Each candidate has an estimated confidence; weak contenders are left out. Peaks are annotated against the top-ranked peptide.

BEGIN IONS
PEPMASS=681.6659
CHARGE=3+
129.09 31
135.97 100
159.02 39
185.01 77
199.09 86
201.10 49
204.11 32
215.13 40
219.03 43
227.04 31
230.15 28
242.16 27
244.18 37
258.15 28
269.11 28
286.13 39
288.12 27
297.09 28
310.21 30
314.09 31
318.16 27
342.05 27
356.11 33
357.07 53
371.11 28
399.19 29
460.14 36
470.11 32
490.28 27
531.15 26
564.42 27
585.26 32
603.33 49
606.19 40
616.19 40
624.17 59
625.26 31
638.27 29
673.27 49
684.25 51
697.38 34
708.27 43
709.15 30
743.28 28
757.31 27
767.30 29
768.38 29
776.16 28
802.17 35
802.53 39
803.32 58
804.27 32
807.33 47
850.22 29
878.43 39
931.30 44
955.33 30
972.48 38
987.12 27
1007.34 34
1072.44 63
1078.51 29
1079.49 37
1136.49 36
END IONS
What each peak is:
m/z 135.97: Imm-Y
m/z 673.27: y7
m/z 807.33: b7 or y15^2
m/z 616.19: y6
m/z 159.02: Imm-W
m/z 286.13: b2
m/z 972.48: y10 or y18^2
m/z 204.11: y2
m/z 129.09: y1-18
m/z 743.28: b14^2 or y14^2
m/z 269.11: b2-17
m/z 258.15: a2
m/z 531.15: a5
Match: VWSGETFTYGLEGGNLQGK
Estimated probability: 90%
Modified residues: none
Formula: C92H135N23O30
Precursor error: +0.7 ppm
Bonds covered: 4 of 18
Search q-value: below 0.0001
Protein match: UDP-N-acetylmuramoyl-tripeptide--D-alanyl-D-alanine ligase (murF, Q118X3)
Residues: 246-264
Precursor neutral mass: 2041.976 Da

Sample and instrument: Organism(s): Trichodesmium erythraeum IMS101. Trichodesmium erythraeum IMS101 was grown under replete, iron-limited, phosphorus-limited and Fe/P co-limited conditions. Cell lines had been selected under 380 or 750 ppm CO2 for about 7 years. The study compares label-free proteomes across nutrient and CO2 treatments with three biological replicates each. Sample conditions: strain: IMS101. The proteins had been digested by trypsin. Instrument: Orbitrap Fusion. Fragment tolerance: 0.5 m/z.